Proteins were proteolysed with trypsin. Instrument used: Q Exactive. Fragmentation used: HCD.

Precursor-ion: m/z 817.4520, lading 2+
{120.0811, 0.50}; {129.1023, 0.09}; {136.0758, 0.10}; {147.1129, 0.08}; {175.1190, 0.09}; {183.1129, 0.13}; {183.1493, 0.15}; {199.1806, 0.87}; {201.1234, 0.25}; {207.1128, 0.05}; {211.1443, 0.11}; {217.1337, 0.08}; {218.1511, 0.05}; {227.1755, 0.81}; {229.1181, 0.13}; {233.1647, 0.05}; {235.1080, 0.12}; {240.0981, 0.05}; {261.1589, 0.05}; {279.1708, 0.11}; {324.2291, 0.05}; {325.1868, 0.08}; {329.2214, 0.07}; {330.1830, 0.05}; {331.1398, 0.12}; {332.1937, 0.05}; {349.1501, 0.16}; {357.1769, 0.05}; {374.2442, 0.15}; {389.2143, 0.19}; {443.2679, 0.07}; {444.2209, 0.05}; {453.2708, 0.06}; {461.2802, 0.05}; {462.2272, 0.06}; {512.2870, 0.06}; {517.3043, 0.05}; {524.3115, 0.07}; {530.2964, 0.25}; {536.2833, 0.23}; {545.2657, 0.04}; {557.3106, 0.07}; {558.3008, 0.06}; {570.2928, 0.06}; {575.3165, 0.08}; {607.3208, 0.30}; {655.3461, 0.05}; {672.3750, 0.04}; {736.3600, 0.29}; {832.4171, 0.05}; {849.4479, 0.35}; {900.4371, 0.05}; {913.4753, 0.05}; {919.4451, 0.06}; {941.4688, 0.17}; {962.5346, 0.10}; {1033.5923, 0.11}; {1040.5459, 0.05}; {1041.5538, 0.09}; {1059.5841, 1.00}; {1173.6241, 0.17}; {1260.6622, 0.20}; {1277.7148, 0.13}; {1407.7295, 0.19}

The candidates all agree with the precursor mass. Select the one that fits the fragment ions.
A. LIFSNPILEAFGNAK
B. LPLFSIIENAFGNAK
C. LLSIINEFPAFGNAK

Candidate A.

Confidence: 99%
Peak identities: {"Imm-F": 120.0811, "y1-H2O+": 129.1023, "y1+": 147.1129, "int. PI-CO": 183.1493, "a2+": 199.1806, "y2-NH3+": 201.1234, "int. FS-CO": 207.1128, "int. PI": 211.1443, "y2+": 218.1511, "b2+": 227.1755, "int. IF-CO": 233.1647, "int. FS": 235.1080, "int. IF": 261.1589, "int. PIL": 324.2291, "int. NPI": 325.1868, "int. FSN-H2O": 331.1398, "y3+": 332.1937, "int. FSN": 349.1501, "b3+": 374.2442, "y4+": 389.2143, "b4-H2O+": 443.2679, "int. PILE": 453.2708, "b4+": 461.2802, "int. PILEA": 524.3115, "y10++": 530.2964, "y5+": 536.2833, "b5-H2O+": 557.3106, "b5+": 575.3165, "y6+": 607.3208, "b6-NH3+": 655.3461, "b6+": 672.3750, "y7+": 736.3600, "y8-NH3+": 832.4171, "y8+": 849.4479, "y9+": 962.5346, "y10+": 1059.5841, "y11+": 1173.6241, "y12+": 1260.6622, "y13+": 1407.7295}